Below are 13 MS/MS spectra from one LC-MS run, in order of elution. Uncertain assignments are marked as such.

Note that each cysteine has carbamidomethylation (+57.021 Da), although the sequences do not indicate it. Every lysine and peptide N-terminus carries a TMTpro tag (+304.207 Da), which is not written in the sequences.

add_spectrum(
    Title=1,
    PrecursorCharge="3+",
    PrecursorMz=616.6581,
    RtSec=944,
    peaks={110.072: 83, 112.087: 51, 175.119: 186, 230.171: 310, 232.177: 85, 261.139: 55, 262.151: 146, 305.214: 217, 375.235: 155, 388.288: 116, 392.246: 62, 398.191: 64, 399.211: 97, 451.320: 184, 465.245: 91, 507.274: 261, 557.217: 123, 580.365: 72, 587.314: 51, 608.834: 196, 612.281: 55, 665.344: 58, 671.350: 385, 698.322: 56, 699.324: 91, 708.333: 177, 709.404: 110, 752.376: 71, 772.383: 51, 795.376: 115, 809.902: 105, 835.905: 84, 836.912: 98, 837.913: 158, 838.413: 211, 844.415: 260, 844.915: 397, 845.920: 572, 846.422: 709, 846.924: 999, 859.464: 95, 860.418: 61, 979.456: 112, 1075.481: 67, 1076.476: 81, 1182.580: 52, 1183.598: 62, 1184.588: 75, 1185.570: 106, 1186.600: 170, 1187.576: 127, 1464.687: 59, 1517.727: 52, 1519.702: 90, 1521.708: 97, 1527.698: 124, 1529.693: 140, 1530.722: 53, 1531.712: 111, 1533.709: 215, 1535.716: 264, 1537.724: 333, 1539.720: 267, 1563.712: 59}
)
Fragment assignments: y1 451.32 | y2 580.37 | y3 709.40 | y10²⁺ 671.35 | b1 392.25 | b2 507.27 | b4 665.34 | b5 752.38 | b11²⁺ 699.32 | Imm-R-NH3 112.09 | tag ion 305.21
Matches: {"SN(deam)GTSSSGREEK": "probable"}

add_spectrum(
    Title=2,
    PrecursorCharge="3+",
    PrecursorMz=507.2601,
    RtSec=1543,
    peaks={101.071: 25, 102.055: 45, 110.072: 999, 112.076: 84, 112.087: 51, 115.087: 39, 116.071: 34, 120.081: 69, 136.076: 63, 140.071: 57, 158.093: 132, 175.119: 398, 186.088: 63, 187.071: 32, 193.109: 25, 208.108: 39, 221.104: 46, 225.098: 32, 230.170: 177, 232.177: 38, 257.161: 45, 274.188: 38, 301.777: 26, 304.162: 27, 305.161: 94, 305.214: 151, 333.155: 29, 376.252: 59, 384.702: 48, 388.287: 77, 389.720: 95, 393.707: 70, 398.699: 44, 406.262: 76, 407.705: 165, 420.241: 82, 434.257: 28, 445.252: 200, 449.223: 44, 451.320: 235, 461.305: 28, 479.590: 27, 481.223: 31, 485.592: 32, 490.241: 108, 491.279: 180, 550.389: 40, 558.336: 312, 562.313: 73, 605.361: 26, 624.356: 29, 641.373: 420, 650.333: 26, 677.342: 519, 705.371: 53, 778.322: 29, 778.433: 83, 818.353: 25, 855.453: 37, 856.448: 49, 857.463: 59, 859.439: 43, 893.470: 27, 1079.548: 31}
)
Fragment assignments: y1 175.12 | y2 274.19 | y4 445.25 | y5 558.34 | y6 705.37 | b1 376.25 | b2 491.28 | b3 562.31 | b4 677.34 | b5²⁺ 407.71 | b6²⁺ 481.22 | y1-NH3 158.09 | y2-NH3 257.16 | y6-CH4SO 641.37 | y7-CH4SO 778.43 | b5-H2O²⁺ 398.70 | p-CH4SO³⁺ 485.59 | internal-DA 187.07 | Imm-H 110.07 | Imm-R-NH3 112.09 | tag ion 305.21
Matches: {"ADADHM(ox)LGNVR as its M+1 isotope": "secure"}

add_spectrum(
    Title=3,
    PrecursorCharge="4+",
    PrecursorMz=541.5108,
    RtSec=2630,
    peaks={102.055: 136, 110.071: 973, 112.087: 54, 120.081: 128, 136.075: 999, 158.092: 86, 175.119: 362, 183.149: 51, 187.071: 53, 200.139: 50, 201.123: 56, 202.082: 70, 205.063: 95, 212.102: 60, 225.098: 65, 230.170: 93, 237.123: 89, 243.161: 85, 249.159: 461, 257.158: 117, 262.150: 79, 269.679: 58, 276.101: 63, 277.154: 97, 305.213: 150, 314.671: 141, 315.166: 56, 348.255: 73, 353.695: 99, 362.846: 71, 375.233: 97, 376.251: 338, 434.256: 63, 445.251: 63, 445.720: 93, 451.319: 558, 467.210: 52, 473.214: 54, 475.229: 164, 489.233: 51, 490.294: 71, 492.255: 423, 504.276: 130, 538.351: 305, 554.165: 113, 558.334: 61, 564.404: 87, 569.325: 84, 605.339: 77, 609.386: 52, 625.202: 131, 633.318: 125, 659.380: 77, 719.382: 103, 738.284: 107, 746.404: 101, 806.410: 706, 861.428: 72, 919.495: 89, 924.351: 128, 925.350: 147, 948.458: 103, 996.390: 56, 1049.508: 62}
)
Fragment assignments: y1 175.12 | y2 262.15 | y3 375.23 | y4 504.28 | y5 633.32 | y6 746.40 | y7 861.43 | y8 948.46 | y9 1049.51 | b1 376.25 | b2²⁺ 257.16 | b3²⁺ 314.67 | b5²⁺ 445.72 | b6²⁺ 489.23 | b10³⁺ 473.21 | y1-NH3 158.09 | a1 348.26 | Imm-E 102.06 | Imm-H 110.07 | Imm-R-NH3 112.09 | Imm-F 120.08 | tag ion 305.21
Matches: {"AHDFDSHTSDLEEISR": "secure"}

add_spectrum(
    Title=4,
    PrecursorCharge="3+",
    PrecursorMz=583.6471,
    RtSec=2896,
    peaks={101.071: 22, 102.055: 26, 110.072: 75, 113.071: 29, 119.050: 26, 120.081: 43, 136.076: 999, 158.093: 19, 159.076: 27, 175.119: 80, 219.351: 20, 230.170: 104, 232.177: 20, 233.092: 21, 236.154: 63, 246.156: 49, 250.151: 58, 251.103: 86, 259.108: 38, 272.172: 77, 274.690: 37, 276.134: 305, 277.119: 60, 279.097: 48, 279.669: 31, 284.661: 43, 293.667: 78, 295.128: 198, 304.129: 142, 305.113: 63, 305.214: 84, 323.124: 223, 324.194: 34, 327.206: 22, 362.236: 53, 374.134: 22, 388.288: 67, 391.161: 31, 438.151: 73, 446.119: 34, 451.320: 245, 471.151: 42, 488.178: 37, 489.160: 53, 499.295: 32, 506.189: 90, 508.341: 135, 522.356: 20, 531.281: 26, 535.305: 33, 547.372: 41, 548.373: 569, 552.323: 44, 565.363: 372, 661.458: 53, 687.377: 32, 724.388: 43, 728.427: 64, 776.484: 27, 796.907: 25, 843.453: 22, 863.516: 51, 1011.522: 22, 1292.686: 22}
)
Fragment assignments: none made
Matches: no confident match

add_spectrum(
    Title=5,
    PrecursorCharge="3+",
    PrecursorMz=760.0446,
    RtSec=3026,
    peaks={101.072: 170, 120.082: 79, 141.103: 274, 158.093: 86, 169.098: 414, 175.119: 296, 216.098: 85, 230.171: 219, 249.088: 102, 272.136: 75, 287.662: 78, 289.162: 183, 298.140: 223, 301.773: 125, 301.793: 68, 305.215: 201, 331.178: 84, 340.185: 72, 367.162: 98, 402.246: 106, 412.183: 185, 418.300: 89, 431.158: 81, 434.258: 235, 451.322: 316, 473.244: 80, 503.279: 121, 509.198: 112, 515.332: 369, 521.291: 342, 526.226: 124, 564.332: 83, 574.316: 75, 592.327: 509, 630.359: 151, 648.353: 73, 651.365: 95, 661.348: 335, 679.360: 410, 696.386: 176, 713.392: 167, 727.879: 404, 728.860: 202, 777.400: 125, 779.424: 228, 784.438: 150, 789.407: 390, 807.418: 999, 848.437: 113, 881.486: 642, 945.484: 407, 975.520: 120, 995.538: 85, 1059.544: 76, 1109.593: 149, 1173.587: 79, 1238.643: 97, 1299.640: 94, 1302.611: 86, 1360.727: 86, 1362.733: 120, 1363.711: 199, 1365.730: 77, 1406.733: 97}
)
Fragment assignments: y1 175.12 | y2 289.16 | y3 402.25 | y4 515.33 | y5 630.36 | y6 777.40 | y7 848.44 | y8 945.48 | y8²⁺ 473.24 | y10 1173.59 | y11 1302.61 | b1 434.26 | b2 521.29 | b3 592.33 | b4 679.36 | b5 807.42 | b7 975.52 | y1-NH3 158.09 | y2-NH3 272.14 | y6-CH4SO 713.39 | y7-CH4SO 784.44 | y8-CH4SO 881.49 | b2-H2O 503.28 | b3-H2O 574.32 | b4-H2O 661.35 | b5-H2O 789.41 | a3 564.33 | a4 651.37 | a5 779.42 | internal-PA-CO 141.10 | internal-PA 169.10 | internal-SQ 216.10 | internal-PAE 298.14 | internal-PAEN 412.18 | internal-PAM(ox)D 431.16 | internal-PAENN 526.23 | Imm-Q 101.07 | tag ion 305.22
Matches: {"ESASQPAENNPAM(ox)DLINR as its M+1 isotope": "secure"}

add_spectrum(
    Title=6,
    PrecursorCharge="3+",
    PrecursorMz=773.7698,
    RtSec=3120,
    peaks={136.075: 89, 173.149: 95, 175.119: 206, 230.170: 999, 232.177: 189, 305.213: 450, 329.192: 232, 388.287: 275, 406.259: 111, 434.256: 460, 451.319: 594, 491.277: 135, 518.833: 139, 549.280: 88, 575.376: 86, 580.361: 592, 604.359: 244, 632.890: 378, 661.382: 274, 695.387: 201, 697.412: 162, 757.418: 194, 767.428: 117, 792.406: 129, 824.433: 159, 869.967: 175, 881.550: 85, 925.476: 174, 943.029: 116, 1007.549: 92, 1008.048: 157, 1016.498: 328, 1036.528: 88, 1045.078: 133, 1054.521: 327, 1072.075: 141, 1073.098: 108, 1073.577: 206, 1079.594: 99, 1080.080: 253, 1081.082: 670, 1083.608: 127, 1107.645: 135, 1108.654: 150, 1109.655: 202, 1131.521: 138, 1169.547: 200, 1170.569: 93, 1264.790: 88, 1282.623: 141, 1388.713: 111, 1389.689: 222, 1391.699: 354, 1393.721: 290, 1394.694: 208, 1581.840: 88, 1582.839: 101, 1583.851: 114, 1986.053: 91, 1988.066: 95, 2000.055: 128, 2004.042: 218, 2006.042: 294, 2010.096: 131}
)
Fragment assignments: y1 451.32 | y2 580.36 | y3 695.39 | y4 824.43 | y5 925.48 | y6 1054.52 | y7 1169.55 | y8 1282.62 | y11²⁺ 943.03 | b1 434.26 | b2 491.28 | b3 604.36 | b4²⁺ 518.83 | b5²⁺ 575.38 | b6²⁺ 632.89 | b7²⁺ 697.41 | b10²⁺ 869.97 | a1 406.26 | p-H2O³⁺ 767.43 | tag ion 305.21
Matches: {"EGLKLDETEDEK as its M+1 isotope": "secure"}

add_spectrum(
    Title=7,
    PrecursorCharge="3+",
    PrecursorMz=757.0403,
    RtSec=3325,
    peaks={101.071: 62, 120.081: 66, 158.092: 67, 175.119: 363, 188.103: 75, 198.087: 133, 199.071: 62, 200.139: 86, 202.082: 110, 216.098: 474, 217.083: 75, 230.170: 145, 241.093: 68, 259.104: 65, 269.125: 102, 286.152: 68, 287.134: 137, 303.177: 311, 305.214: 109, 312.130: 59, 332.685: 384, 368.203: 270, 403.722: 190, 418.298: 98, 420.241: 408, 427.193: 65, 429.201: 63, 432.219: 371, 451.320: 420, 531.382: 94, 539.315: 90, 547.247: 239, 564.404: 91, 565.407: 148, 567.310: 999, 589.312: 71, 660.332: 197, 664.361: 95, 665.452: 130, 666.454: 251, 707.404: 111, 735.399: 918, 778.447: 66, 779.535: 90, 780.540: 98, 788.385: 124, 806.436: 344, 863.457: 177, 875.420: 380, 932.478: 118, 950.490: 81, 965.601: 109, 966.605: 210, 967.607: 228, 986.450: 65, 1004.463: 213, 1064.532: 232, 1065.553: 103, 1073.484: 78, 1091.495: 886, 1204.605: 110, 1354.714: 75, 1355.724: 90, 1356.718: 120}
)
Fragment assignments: y1 175.12 | y2 303.18 | y3 432.22 | y4 547.25 | y5 660.33 | y6 788.39 | y7 875.42 | y8 1004.46 | y9 1091.50 | b1 420.24 | b2 567.31 | b3 664.36 | b4 735.40 | b5 806.44 | b6 863.46 | b7 950.49 | b8 1064.53 | y1-NH3 158.09 | y2-NH3 286.15 | y8-H2O 986.45 | y9-H2O 1073.48 | b7-H2O 932.48 | a2 539.32 | a4 707.40 | internal-SQ-CO 188.10 | internal-SQ-H2O 198.09 | internal-SE-H2O 199.07 | internal-SN 202.08 | internal-SQ 216.10 | internal-SE 217.08 | internal-GSN-H2O 241.09 | internal-GSN 259.10 | internal-AAGS 287.13 | Imm-Q 101.07 | Imm-F 120.08 | tag ion 305.21
Matches: {"DFPAAGSNISESQLDEQR as its M+1 isotope": "secure"}

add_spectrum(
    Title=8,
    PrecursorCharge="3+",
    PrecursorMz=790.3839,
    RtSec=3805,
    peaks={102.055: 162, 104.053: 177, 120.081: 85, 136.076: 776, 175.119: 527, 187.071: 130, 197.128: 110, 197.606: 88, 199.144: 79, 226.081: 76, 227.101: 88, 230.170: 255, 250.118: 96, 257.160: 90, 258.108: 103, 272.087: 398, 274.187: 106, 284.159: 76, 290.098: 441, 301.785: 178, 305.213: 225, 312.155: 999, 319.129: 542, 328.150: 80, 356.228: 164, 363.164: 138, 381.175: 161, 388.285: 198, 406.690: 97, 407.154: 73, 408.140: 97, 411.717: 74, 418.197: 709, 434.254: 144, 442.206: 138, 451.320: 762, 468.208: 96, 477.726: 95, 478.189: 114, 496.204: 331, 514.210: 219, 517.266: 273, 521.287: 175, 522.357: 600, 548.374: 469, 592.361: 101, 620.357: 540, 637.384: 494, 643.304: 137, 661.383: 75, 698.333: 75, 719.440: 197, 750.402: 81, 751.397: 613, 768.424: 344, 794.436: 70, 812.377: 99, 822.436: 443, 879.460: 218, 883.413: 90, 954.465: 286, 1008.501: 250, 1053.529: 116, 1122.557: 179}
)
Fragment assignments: y1 451.32 | y2 522.36 | y3 637.38 | y4 768.42 | b1 434.25 | b2 521.29 | b3 620.36 | b4 751.40 | b5 822.44 | b6 879.46 | b7 1008.50 | y5-NH3²⁺ 411.72 | a3 592.36 | a5 794.44 | internal-AGE 258.11 | internal-ENY 407.15 | internal-YED 408.14 | Imm-E 102.06 | Imm-M 104.05 | Imm-Y 136.08 | tag ion 305.21
Matches: {"ESVMAGENYEDAMDAK as its M+1 isotope": "secure"}

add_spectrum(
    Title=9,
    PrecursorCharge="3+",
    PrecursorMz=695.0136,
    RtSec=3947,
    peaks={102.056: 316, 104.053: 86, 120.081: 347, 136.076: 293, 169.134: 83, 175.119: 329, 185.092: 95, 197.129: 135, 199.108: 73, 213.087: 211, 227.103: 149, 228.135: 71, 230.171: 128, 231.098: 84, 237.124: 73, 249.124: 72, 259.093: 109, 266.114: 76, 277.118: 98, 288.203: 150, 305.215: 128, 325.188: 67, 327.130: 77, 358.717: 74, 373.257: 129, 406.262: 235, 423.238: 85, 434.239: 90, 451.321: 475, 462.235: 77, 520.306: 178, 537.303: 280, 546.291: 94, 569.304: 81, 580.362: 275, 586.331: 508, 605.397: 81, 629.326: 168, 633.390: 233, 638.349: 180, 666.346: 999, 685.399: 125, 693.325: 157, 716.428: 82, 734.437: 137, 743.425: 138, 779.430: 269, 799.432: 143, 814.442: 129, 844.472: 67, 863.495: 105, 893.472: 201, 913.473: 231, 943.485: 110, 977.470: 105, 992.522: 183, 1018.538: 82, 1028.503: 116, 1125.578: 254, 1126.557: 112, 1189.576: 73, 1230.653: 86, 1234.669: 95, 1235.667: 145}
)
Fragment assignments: y1 175.12 | y2 288.20 | y4 546.29 | y5 693.33 | y8 977.47 | b1 406.26 | b2 537.30 | b3 666.35 | b4 779.43 | b5 893.47 | y5-CH4SO 629.33 | y7-CH4SO 799.43 | y8-CH4SO 913.47 | y9-CH4SO 1028.50 | a3 638.35 | internal-INP 325.19 | internal-NPD 327.13 | Imm-E 102.06 | Imm-M 104.05 | tag ion 305.22
Matches: {"TMEINPDNGIM(ox)EELR as its M+1 isotope": "secure"}

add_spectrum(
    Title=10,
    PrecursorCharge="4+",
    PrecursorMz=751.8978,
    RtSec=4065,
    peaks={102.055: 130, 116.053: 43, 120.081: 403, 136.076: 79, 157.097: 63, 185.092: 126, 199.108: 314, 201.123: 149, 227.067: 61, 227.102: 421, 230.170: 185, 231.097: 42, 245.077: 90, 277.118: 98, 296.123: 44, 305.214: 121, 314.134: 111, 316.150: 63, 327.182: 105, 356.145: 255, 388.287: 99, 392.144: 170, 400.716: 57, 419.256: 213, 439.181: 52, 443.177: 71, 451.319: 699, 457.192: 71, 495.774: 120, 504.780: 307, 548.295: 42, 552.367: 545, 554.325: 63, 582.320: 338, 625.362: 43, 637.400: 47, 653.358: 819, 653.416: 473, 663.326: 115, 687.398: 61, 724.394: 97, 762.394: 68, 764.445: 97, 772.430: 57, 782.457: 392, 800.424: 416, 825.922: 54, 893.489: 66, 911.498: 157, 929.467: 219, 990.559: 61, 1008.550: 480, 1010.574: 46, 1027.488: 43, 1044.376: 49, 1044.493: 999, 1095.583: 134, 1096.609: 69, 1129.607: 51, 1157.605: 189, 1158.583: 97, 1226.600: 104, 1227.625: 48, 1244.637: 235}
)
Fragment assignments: y1 451.32 | b3 663.33 | b4 762.39 | Imm-E 102.06 | Imm-Y 136.08 | tag ion 305.21
Matches: {"DENVSAEDLDAELDKYHK as its M+1 isotope": "outside chance", "GM(ox)RFVGGESAGVGRVFEYFWK as its M+1 isotope": "outside chance"}
Another sequence also explains some of the peaks.

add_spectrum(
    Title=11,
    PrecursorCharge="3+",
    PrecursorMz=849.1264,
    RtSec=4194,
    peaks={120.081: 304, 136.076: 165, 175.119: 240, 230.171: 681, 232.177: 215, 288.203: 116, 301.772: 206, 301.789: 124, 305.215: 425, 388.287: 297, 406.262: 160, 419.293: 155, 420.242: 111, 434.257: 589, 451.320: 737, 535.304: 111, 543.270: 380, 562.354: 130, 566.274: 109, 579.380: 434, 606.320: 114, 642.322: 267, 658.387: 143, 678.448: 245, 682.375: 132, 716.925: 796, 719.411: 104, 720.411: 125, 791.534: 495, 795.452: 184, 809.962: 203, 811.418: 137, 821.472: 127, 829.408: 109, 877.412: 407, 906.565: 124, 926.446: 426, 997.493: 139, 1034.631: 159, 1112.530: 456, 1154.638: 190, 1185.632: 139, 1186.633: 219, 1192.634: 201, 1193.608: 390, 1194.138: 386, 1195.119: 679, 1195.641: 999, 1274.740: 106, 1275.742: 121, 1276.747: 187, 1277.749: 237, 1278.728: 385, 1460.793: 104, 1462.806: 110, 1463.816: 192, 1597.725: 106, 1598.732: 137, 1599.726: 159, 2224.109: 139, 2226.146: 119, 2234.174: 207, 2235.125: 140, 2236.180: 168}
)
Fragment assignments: y1 451.32 | y2 579.38 | y3 678.45 | y4 791.53 | y5 906.57 | y7 1034.63 | y10²⁺ 716.93 | y12²⁺ 809.96 | b1 434.26 | b2 535.30 | b3 682.38 | b4 811.42 | b5 926.45 | b6 997.49 | b13²⁺ 877.41 | y2-NH3 562.35 | a1 406.26 | Imm-F 120.08 | tag ion 305.22
Matches: {"ETFEDADERLGADIVQK as its M+1 isotope": "probable"}

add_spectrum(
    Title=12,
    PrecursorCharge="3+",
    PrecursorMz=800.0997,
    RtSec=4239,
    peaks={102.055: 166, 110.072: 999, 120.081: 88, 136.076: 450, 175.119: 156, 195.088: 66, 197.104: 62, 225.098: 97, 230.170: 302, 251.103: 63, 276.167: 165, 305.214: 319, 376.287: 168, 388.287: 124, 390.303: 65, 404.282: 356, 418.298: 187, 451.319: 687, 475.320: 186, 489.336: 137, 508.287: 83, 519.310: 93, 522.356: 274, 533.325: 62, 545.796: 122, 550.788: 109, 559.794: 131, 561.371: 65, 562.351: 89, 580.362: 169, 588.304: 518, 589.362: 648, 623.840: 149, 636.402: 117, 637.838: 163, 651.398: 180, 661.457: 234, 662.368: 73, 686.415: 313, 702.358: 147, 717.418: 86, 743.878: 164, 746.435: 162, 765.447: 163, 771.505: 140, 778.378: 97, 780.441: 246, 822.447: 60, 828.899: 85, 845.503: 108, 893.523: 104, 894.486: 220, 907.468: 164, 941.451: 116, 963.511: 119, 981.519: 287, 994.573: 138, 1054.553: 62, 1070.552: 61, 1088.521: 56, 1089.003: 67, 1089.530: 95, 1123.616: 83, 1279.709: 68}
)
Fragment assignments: y1 451.32 | y2 522.36 | y3 651.40 | y4 780.44 | y5 893.52 | y6 994.57 | y7 1123.62 | y9 1279.71 | b1 418.30 | b2 489.34 | b3 636.40 | b4 765.45 | b5 894.49 | b6 981.52 | b7²⁺ 559.79 | b8²⁺ 588.30 | b9²⁺ 637.84 | b10²⁺ 702.36 | b6-H2O 963.51 | b7-H2O²⁺ 550.79 | b11-H2O²⁺ 743.88 | a1 390.30 | internal-HG 195.09 | internal-SH-CO 197.10 | internal-SH 225.10 | Imm-E 102.06 | Imm-H 110.07 | Imm-F 120.08 | tag ion 305.21
Matches: {"LAFEESHGVETLEEAK as its M+1 isotope": "secure"}

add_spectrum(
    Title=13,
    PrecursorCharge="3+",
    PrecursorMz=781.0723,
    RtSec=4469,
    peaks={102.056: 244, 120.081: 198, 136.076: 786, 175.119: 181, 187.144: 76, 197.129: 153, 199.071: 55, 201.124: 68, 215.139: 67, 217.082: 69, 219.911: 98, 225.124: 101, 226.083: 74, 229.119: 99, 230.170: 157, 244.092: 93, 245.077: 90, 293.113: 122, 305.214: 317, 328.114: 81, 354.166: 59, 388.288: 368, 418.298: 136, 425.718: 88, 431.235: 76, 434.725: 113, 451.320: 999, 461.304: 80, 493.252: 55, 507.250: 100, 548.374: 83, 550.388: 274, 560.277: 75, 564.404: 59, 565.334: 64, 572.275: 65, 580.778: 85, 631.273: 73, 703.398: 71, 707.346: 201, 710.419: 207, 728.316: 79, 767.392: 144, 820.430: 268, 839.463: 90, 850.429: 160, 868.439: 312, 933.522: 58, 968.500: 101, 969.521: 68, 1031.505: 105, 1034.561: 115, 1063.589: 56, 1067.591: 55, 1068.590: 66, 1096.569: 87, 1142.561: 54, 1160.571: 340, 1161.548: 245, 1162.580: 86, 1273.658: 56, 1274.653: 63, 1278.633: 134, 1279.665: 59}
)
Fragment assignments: y1 451.32 | y2 550.39 | y3 710.42 | y4 839.46 | y5 968.50 | b1 418.30 | b2 565.33 | b4 767.39 | b5 868.44 | b6 1031.51 | b4-CH4SO 703.40 | b5-H2O 850.43 | Imm-E 102.06 | Imm-Y 136.08 | tag ion 305.21
Matches: {"IM(ox)SDTYEIVEECVK as its M+1 isotope": "secure"}

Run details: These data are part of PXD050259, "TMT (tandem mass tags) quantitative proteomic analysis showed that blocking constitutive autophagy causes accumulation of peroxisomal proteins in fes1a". Sample organism: Arabidopsis thaliana. Sample details: material: seedlings; medium: MS solid medium. Proteolysis: trypsin. Acquired on Q Exactive HF with HCD.